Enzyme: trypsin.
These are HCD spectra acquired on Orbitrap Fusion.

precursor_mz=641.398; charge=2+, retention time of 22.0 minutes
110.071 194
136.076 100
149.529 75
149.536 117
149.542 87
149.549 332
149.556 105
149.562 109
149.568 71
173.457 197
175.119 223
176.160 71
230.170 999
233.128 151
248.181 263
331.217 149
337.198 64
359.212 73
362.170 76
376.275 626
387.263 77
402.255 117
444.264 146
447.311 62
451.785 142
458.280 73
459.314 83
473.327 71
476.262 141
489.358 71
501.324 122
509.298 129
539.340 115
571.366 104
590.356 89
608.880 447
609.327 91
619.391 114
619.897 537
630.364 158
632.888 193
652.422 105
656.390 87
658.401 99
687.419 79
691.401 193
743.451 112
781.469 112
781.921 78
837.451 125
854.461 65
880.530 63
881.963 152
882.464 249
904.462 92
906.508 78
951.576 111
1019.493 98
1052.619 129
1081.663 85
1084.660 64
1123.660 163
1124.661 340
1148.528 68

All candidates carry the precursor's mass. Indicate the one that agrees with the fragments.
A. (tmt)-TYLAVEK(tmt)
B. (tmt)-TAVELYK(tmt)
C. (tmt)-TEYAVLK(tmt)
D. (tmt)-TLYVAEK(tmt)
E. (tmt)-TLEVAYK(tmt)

B

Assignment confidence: 99%
Peaks accounted for: 136.076 imm Y, 230.170 intact tag, 331.217 b1, 376.275 y1, 402.255 b2, 473.327 a3, 501.324 b3, 539.340 y2, 630.364 b4, 632.888 prec-NH3^2, 652.422 y3, 743.451 b5, 781.469 y4, 880.530 y5, 906.508 b6, 951.576 y6